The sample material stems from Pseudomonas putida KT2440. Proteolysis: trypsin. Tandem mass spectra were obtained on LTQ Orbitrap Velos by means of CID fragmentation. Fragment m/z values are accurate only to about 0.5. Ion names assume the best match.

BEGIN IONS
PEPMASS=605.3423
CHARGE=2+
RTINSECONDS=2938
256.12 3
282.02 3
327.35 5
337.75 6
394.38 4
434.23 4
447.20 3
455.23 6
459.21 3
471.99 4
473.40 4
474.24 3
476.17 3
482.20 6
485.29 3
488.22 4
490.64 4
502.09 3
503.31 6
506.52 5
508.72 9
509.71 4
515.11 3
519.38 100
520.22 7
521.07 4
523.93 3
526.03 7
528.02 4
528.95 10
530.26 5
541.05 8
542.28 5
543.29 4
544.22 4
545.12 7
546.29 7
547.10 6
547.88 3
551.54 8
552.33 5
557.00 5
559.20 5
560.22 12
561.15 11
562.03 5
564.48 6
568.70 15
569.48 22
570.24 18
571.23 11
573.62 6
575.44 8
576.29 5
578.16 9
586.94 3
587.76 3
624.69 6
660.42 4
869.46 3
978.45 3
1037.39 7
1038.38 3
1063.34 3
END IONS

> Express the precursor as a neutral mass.
Neutral mass = 2 × (m/z − 1.00728) = 1208.670 Da.

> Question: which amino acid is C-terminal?
The residue is lysine (K).

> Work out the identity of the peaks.
869.46	y8
519.38	y10(2+)
569.48	y5-H2O

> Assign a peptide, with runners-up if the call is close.
ATPAANPLDVIK
Posterior probability: 95%

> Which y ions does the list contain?
y8 and y10.

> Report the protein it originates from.
Multidrug efflux RND transporter (PP_0906, Q88PE4), residues 286 to 297.

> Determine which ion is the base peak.
What appears at m/z 519.38 is y10(2+), namely the last 10 residues (PAANPLDVIK), charge 2+.

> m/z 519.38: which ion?
The ion y10(2+) accounts for m/z 519.38: the last 10 residues (PAANPLDVIK), charge 2+.